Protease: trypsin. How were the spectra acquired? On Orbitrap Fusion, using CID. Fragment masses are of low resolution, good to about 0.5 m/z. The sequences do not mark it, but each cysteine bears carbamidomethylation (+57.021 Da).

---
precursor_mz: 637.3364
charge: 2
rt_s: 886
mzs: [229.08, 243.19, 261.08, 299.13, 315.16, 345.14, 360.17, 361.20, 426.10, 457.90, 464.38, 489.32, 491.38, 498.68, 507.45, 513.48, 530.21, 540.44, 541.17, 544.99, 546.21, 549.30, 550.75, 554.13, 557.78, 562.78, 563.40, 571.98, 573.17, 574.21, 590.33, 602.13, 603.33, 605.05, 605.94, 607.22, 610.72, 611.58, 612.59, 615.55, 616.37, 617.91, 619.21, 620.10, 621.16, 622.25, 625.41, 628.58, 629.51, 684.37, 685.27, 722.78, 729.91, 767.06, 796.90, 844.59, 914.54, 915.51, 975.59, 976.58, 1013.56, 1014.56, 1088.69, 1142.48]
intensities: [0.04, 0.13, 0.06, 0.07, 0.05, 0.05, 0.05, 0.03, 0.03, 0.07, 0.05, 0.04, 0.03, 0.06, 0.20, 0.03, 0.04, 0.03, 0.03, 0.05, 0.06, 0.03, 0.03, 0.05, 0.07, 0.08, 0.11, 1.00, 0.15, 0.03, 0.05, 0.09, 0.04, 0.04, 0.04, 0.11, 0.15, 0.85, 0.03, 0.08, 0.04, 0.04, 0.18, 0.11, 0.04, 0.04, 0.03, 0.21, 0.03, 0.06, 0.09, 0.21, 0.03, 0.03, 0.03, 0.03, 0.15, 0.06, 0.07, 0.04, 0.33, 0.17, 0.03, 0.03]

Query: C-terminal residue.
Leucine or isoleucine, i.e. L/I.

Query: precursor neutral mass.
1272.658 Da = 2 × (m/z − 1.00728).

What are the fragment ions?
261.08  y2 +EL
360.17  y3 +V
489.32  y4 +E
590.33  y5 +T
975.59  y8 +KQE
1088.69  y9 +L
299.13  b3 +NAL
684.37  b6 +KQE
914.54  b8 +TE
1013.56  b9 +V
507.45  b9^2
571.98  b10^2 +E
243.19  y2-H2O
628.58  parent-H2O^2
915.51  b8 isotope
976.58  y8 isotope
1014.56  b9 isotope

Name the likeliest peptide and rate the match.
NALKQETEVEL (99%)

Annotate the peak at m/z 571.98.
The signal at m/z 571.98 corresponds to b10^2, namely the first 10 residues (NALKQETEVE), charge 2+.